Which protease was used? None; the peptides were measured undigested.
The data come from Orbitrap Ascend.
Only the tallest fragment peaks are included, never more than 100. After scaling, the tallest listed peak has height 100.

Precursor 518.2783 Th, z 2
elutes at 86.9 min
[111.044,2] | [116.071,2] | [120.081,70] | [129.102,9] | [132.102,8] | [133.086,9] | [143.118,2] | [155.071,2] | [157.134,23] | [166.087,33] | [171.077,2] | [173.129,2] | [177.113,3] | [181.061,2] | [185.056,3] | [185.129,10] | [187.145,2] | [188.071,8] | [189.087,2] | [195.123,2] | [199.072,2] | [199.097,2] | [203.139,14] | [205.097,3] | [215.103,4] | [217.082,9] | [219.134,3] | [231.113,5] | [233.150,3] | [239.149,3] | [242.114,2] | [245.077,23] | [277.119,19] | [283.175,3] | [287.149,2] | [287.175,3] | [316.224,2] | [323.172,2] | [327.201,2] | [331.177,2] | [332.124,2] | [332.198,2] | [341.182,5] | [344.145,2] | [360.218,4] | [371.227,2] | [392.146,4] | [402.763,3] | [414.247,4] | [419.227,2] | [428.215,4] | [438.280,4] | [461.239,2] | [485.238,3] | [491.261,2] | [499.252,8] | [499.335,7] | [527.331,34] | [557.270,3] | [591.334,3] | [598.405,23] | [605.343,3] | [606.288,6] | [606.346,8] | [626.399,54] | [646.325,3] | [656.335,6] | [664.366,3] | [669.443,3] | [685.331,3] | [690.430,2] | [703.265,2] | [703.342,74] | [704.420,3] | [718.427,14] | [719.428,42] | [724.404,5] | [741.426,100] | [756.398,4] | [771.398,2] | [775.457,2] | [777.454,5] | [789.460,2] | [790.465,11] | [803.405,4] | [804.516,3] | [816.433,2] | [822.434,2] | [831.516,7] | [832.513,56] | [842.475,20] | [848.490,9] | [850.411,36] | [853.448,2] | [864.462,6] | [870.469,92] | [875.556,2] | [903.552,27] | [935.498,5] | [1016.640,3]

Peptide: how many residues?
9 residues.

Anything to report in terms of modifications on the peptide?
The answer is no.

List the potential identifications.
{"RLGSLVDEF": "98%"}

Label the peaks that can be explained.
y1 166.087; b4 414.247; b5 527.331; b6 626.399; b7 741.426; b8 870.469; y2-H2O 277.119; y3-H2O 392.146; b7-NH3 724.404; b8-NH3 853.448; a5 499.335; a6 598.405; a8 842.475; int VDE 344.145; int LGSL 371.227; immonium F 120.081
Probable co-eluting peptide: ALFPDKSAW/2 at m/z 517.77, with b2 185.129; y1 205.097; b3 332.198; y4 491.261; y5 606.288; y6 703.342; y7 850.411